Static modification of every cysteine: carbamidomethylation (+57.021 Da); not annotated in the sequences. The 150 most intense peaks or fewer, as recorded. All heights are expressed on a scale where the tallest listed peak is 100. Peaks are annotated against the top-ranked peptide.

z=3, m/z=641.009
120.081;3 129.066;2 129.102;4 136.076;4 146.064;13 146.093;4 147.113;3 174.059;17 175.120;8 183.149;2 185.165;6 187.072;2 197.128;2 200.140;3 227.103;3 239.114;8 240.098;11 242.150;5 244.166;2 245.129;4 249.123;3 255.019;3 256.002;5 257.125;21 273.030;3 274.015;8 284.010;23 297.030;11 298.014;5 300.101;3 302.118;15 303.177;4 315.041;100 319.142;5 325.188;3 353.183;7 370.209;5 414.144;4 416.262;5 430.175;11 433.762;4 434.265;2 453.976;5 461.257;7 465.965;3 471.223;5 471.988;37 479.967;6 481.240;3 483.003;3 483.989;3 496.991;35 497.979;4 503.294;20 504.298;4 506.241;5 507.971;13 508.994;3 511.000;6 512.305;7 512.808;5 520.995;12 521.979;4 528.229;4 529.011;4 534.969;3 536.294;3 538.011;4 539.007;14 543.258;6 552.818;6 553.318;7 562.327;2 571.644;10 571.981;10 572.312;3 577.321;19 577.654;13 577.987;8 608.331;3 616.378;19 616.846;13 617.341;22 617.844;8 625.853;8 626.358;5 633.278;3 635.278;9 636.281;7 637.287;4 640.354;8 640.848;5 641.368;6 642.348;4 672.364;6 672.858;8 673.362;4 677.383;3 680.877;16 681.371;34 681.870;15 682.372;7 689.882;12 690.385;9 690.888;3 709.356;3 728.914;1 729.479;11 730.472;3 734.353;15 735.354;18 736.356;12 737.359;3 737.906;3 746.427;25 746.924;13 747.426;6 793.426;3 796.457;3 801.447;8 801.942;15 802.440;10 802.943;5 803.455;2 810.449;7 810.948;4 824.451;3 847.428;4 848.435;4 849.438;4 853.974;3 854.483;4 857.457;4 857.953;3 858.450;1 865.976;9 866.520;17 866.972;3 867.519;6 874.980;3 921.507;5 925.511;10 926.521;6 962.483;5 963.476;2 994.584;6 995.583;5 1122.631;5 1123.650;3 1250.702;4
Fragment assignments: y11-NH3^2+ 681.371 | y12^2+ 746.427 | y10-NH3^2+ 617.341 | y4 503.294 | y5 616.378 | b1 174.059 | y7 866.520 | y11-H2O^2+ 680.877 | y11-NH3^2+ iso1 681.870 | b2 302.118 | y13-NH3^2+ 801.942 | y12^2+ iso1 746.924 | a1 146.064 | y10-H2O^2+ 616.846 | y11^2+ 689.882 | b3 430.175 | y13-NH3^2+ iso1 802.440 | y14-NH3^2+ 865.976 | y11^2+ iso1 690.385 | y10-NH3^2+ iso1 617.844 | y1 175.120 | y13-H2O^2+ 801.447 | y10^2+ 625.853 | y11-NH3^2+ iso2 682.372 | y9-H2O^2+ iso1 553.318 | y13^2+ 810.449 | y8 994.584 | y12^2+ iso2 747.426 | y7 iso1 867.519 | b4 543.258 | y9-H2O^2+ 552.818 | y9 1122.631 | y8 iso1 995.583 | y10^2+ iso1 626.358 | y13-NH3^2+ iso2 802.943 | y3 416.262 | int QQL 370.209 | y7^2+ 433.762 | y2 303.177 | y13^2+ iso1 810.948 | y10 1250.702 | y4 iso1 504.298 | y12-NH3^2+ 737.906 | y11^2+ iso2 690.888 | y7^2+ iso1 434.265
Suggested sequence: [Acetyl]-MQQLQQQQHLLSLQR (0.99)
Modifications: acetylation on the N-terminus | Elemental formula: C81H137N27O25S | Matched intensity: 37% | Organism: Homo sapiens

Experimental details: The analysed material came from Homo sapiens. These are HCD spectra.